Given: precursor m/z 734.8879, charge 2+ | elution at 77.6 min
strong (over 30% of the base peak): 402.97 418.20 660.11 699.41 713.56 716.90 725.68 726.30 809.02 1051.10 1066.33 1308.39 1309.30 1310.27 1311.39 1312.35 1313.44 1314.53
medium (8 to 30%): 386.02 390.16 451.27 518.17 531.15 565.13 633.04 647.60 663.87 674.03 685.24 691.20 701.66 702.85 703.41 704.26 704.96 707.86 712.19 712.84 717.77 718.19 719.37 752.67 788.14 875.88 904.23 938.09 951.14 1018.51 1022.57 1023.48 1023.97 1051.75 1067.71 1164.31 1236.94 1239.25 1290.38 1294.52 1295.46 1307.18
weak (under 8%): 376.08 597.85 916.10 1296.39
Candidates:
  (tmtpro)-ILEQYDNNR [confident, 99%]
PTMs: a TMTpro tag on the N-terminus; Monoisotopic mass: 1467.7642 Da; Mass error: -2.0 ppm; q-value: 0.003; Observed mass: 1467.761 Da; Termini: one end was not made by the enzyme; Residues the ladder does not order: none
Assignments: y3 at 402.97; y4 at 518.17; y6 at 809.02; y7 at 938.09; y8 at 1051.10; b1 at 418.20; b2 at 531.15; b3 at 660.11; b4 at 788.14; b5 at 951.14; b6 at 1066.33; b8 at 1294.52; y3-NH3 at 386.02; a1 at 390.16; precursor-H2O(2+) at 725.68; b8 iso1 at 1295.46

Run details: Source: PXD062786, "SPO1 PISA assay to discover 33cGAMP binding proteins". The sample was prepared from Bacillus phage SPO1. Experimental condition: material: phage-infected cell lysate; extract: soluble protein after heat treatment (PISA); multiplexed conditions: buffer control, 3′3′-cGAMP 200 µM, 3′3′-cGG 200 µM; heat gradient 48–58 °C. Protein cleavage by trypsin. The instrument in this experiment was Orbitrap Eclipse; ions were fragmented by CID. Fragments were measured at unit resolution, so match them within 0.5 m/z.